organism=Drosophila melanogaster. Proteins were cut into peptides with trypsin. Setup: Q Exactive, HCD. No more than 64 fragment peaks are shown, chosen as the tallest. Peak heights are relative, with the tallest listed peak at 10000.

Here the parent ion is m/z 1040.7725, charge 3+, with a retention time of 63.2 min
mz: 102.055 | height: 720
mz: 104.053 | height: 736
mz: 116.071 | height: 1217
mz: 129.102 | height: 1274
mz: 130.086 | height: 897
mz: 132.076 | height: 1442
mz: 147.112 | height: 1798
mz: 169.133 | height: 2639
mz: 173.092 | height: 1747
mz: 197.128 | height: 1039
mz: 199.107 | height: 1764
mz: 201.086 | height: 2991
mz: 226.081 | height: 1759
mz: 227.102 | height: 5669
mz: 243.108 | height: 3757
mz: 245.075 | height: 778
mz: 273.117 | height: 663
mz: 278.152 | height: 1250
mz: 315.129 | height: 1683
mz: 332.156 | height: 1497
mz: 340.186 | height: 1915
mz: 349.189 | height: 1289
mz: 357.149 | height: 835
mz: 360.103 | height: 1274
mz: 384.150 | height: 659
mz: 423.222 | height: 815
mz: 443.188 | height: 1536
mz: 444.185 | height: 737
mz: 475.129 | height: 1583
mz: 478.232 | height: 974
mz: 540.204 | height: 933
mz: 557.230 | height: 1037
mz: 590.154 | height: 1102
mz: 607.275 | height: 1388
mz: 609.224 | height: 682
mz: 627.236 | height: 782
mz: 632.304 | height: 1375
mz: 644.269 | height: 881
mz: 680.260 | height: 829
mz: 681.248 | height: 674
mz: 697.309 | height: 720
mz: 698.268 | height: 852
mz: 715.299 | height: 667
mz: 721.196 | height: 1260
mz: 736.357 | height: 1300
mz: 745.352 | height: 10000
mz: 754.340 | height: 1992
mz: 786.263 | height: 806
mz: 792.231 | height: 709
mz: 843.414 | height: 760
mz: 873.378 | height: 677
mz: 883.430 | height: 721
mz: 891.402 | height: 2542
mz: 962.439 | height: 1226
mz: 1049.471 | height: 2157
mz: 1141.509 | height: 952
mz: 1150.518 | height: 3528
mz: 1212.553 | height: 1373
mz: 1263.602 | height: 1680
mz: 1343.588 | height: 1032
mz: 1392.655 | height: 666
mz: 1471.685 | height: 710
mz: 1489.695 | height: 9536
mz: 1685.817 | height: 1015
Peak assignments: y1 +K 147.11, y2 +M 278.15, y3 +A 349.19, y4 +E 478.23, y5 +E 607.28, y6 +F 754.34, y7 +H 891.40, y8 +A 962.44, y9 +S 1049.47, y10 +T 1150.52, y11 +I 1263.60, y11++ 632.30, y12 +E 1392.66, y13 +P 1489.70, y13++ 745.35, y15 +PV 1685.82, y15++ 843.41, b2 +AE 201.09, b3 +N 315.13, b4 +Q 443.19, b5 +N 557.23, b7 +SA 715.30, y1-H2O 129.10, y1-NH3 130.09, y13-H2O 1471.69, b5-NH3 540.20, b6-NH3 627.24, b7-NH3 698.27, a2 173.09, internal-PV-CO 169.13, internal-PV 197.13, internal-PE-CO 199.11, internal-PE 227.10, internal-NQ 243.11, internal-DE 245.08, internal-NSA 273.12, internal-PEI 340.19, internal-NQN 357.15, internal-DDE 360.10, internal-PVPE 423.22, internal-NQNS 444.19, internal-DDED 475.13, E immonium 102.06, M immonium 104.05
Possible peptides:
1. AENQNSAMDDEDDPVPEITSAHFEEAMK - almost certain
Modified residues: none
Formula: C128H194N34O53S2
Calculated monoisotopic mass: 3119.2972 Da
Share of listed intensity explained: 80%
Bonds covered: 19 of 27
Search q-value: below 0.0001
Precursor neutral mass: 3119.296 Da
Order not shown by the fragments: A1-E2, S6-A7, M8-D13, P14-V15